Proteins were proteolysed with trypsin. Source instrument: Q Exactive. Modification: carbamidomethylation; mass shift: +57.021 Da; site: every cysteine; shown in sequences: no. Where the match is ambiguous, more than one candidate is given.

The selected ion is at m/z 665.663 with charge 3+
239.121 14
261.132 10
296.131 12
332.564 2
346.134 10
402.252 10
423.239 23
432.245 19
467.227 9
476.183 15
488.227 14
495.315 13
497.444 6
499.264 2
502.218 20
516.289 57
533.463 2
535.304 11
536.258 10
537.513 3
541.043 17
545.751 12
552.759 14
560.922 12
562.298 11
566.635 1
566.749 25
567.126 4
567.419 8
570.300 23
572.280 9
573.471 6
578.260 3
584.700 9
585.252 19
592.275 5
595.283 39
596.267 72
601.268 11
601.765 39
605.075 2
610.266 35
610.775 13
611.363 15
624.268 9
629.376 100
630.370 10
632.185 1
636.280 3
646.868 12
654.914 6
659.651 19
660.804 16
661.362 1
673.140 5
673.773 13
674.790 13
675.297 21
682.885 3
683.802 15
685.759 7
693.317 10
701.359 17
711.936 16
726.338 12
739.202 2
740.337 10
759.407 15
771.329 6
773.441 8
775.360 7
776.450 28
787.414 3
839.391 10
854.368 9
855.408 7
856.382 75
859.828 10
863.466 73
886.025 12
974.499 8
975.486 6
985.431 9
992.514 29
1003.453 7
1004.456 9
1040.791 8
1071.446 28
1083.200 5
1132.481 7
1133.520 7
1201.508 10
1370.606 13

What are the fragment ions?
402.252 is y3+, 516.289 is y4+, 629.376 is y5+, 776.450 is y6+, 863.466 is y7+, 432.245 is y7++, 992.514 is y8+, 570.300 is y9++, 467.227 is b4+, 596.267 is b5+, 693.317 is b6+, 856.382 is b7+, 1003.453 is b8+, 1132.481 is b9+, 566.749 is b9++, 610.266 is b10++, 683.802 is b11++, 740.337 is b12++, 499.264 is y4-NH3+, 759.407 is y6-NH3+, 423.239 is y7-H2O++, 974.499 is y8-H2O+, 975.486 is y8-NH3+, 578.260 is b5-H2O+, 675.297 is b6-H2O+, 985.431 is b8-H2O+, 1201.508 is b10-H2O+, 601.268 is b10-H2O++, 601.765 is b10-NH3++, 674.790 is b11-H2O++, 659.651 is p-H2O+++, 624.268 is int. PYFES

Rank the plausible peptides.
1. THN[Deamidated]LEPYFESFINNLR: fairly high, 95%

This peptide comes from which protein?
Keratin, type II cytoskeletal 1 (KRT1, P04264, Homo sapiens), residues 224 to 239.

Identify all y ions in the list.
y3, y4, y5, y6, y7, y8 and y9.